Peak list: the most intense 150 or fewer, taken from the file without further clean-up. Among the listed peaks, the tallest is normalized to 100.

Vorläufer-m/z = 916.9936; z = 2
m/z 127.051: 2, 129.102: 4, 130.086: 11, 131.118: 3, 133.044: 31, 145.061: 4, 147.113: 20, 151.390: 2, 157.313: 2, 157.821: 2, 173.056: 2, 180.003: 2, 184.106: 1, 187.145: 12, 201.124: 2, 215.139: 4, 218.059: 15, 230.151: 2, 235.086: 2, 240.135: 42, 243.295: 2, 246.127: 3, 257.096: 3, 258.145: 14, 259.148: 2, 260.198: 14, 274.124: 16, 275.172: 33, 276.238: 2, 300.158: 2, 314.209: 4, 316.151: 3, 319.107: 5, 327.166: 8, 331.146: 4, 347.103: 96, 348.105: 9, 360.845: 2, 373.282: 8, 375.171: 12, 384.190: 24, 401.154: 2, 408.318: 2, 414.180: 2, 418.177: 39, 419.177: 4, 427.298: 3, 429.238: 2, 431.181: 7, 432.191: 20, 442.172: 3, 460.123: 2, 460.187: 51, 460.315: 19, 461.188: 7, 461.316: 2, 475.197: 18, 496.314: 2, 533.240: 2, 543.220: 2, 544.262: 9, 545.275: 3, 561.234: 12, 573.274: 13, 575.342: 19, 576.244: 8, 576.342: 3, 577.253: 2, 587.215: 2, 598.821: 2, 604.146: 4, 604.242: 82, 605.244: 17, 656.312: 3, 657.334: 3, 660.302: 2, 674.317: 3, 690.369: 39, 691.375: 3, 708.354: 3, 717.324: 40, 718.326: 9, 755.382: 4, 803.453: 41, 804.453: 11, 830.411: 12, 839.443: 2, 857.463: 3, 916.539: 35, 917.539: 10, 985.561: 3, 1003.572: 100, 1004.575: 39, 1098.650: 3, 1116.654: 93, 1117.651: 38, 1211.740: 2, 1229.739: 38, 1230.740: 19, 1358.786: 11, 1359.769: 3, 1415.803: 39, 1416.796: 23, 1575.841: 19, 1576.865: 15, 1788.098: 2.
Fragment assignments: 147.113 (y_1) | 260.198 (y_2) | 373.282 (y_3) | 460.315 (y_4) | 575.342 (y_5) | 690.369 (y_6) | 803.453 (y_7) | 1003.572 (y_9) | 1116.654 (y_10) | 1229.739 (y_11) | 1358.786 (y_12) | 1415.803 (y_13) | 1575.841 (y_14) | 145.061 (b_1) | 258.145 (b_2) | 418.177 (b_3) | 475.197 (b_4) | 604.242 (b_5) | 717.324 (b_6) | 830.411 (b_7) | 129.102 (y_1-H2O) | 130.086 (y_1-NH3) | 985.561 (y_9-H2O) | 1098.650 (y_10-H2O) | 240.135 (b_2-H2O) | 230.151 (a_2) | 576.244 (a_5) | 201.124 (internal LS) | 218.059 (internal C(cam)G) | 246.127 (internal IC(cam)-CO) | 274.124 (internal IC(cam)) | 300.158 (internal GEI) | 314.209 (internal ILS) | 316.151 (internal DSL) | 331.146 (internal IC(cam)G) | 347.103 (internal C(cam)GE) | 429.238 (internal SLLD) | 431.181 (internal LDDS) | 460.187 (internal IC(cam)GE) | 133.044 (C(cam) immonium) | 259.148 (b_2 isotope) | 348.105 (internal C(cam)GE isotope) | 419.177 (b_3 isotope) | 461.188 (internal IC(cam)GE isotope) | 461.316 (y_4 isotope) | 576.342 (y_5 isotope) | 605.244 (b_5 isotope) | 691.375 (y_6 isotope) | 718.326 (b_6 isotope) | 804.453 (y_7 isotope) | 1004.575 (y_9 isotope) | 1117.651 (y_10 isotope) | 1230.740 (y_11 isotope) | 1416.796 (y_13 isotope)
Best hit: (carb)-TIC(cam)GEILSLLDDSLIK
Conf.: 0.90
Calculated monoisotopic mass: 1831.9601 Da; Precursor error: +6.8 ppm; Intensity explained: 79%; Cleavages seen: 14 of 15; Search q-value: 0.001; Protein: 14-3-3 domain-containing protein (NEMVEDRAFT_v1g104509, A7S4S2); Order taken from the database: S8-L9

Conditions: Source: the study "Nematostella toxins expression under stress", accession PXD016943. Material from Nematostella vectensis was analysed. Sample details: material: whole polyps (3 females pooled); strain: North Carolina population; treatment: control (20 °C, normal conditions). Protein cleavage by trypsin. The mass spectrometer used was Q Exactive, with HCD as the fragmentation method.